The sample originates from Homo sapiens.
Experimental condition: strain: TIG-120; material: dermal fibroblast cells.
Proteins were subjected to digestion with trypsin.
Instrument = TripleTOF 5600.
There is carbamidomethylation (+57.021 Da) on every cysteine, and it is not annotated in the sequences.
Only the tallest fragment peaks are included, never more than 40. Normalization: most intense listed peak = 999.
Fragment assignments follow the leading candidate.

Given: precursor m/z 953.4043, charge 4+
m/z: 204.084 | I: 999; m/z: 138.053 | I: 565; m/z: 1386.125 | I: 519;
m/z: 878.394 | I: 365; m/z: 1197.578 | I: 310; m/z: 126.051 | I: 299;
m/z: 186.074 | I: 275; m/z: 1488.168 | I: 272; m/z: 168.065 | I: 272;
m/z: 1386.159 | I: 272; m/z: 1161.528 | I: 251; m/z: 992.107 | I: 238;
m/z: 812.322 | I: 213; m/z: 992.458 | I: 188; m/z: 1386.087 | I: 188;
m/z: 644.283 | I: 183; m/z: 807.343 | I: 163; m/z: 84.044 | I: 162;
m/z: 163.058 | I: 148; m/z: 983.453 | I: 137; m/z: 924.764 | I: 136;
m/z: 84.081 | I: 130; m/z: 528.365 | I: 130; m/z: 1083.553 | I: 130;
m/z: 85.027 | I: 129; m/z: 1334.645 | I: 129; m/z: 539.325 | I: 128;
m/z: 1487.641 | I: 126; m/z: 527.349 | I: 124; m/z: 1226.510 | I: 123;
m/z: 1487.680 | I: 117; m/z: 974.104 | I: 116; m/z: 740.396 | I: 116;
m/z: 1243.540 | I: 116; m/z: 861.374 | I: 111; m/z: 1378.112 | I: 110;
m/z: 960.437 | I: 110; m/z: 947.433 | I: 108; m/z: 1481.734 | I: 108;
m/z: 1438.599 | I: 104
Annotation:
immonium E-H2O: 84.04
immonium K-NH3: 84.08
ox HexNAc fragment: 138.05
ox HexNAc-2H2O: 168.07
ox HexNAc-H2O: 186.07
ox HexNAc: 204.08
y4: 539.33
b6: 644.28
b7: 807.34
y14-H2O^2+: 861.37
b8: 878.39
y16^2+: 947.43
y8: 983.45
Y1^3+: 992.11
y20^2+: 1161.53
y10: 1197.58
y11: 1334.65
Y0^2+: 1386.13
Y1^2+: 1487.64
Potential peptides:
1. NATYGHYAPGEEFHDVEDAETYKK carrying about 1038 Da of N-glycan of unsettled composition, taking the precursor as the M+1 isotope peak (90%)
Neutral mass: 3809.588 Da